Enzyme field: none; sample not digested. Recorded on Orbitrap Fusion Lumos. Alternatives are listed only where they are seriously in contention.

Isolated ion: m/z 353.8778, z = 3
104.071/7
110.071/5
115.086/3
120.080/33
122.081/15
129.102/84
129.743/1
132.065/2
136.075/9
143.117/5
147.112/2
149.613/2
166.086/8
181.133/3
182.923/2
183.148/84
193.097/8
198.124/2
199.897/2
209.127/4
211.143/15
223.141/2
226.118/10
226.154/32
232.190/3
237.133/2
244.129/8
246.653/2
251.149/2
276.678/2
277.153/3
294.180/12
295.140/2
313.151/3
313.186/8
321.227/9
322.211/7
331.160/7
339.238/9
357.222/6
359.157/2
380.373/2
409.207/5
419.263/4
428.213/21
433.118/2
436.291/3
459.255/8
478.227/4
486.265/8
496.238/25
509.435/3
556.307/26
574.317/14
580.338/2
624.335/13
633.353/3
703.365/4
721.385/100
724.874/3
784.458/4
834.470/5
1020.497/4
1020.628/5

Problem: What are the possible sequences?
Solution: KPIPKSDKF 99%

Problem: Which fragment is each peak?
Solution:
120.080	F immonium
166.086	y(1)
209.127	b(2)-NH3
226.154	b(2)
277.153	y(2)-NH3
294.180	y(2)
313.151	int KSD-H2O
313.186	int PKS
321.227	b(3)-H2O
322.211	b(3)-NH3
331.160	int KSD
339.238	b(3)
409.207	y(3)
419.263	b(4)-NH3
428.213	int PKSD
436.291	b(4)
459.255	int KSDK
478.227	y(4)-H2O
496.238	y(4)
556.307	int PKSDK
624.335	y(5)
721.385	y(6)
834.470	y(7)

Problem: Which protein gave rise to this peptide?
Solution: Histone-lysine N-methyltransferase SETD2 (SETD2, Q9BYW2, Homo sapiens), residues 561 to 569.

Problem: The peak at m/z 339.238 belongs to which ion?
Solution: mz=339.238; ion=b(3); description=the first 3 residues (KPI), charge 1+